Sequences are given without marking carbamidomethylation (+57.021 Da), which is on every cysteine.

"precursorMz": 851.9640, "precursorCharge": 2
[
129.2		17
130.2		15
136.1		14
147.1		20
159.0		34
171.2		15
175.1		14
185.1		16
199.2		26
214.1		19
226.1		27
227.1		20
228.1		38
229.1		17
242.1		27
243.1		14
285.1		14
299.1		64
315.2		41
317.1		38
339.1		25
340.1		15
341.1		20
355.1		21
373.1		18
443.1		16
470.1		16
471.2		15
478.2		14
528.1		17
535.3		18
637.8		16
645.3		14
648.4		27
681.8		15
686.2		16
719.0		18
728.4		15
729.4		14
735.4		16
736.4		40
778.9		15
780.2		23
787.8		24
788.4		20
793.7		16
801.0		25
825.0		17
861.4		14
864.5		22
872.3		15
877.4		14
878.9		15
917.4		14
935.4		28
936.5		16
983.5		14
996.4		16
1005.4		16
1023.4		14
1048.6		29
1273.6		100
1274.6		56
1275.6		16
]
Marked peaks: 147.1 [y1]; 535.3 [y5]; 648.4 [y6]; 864.5 [y8]; 935.4 [y9]; 1048.6 [y10]; 1273.6 [y12]; 159.0 [b2]; 317.1 [b4]; 129.2 [y1-H2O]; 242.1 [y2-H2O]; 228.1 [b3-H2O]; 299.1 [b4-H2O]; 936.5 [y9 M+1]; 1274.6 [y12 M+1]
Call: SASAIPQIATDLSTSIK [0.99]
Modifications: none
Formula: C73H127N19O27
Monoisotopic mass: 1701.9149 Da
Protein match: Gas vesicle protein (Tery_1155, Q116Q7)
Location: 42-58
Taxon: Trichodesmium erythraeum
Order taken from the database: S1-A2, S3-A4, P6-Q7, T10-D11, S13-I16

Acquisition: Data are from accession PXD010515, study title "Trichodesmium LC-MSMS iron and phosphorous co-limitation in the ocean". The sample comes from Trichodesmium erythraeum IMS101. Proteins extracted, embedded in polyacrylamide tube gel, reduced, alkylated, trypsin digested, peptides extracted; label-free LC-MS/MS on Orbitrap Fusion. Sample conditions: strain: IMS101. Enzyme: trypsin. Instrument used: Orbitrap Fusion. Fragments were measured at unit resolution, so match them within 0.5 m/z.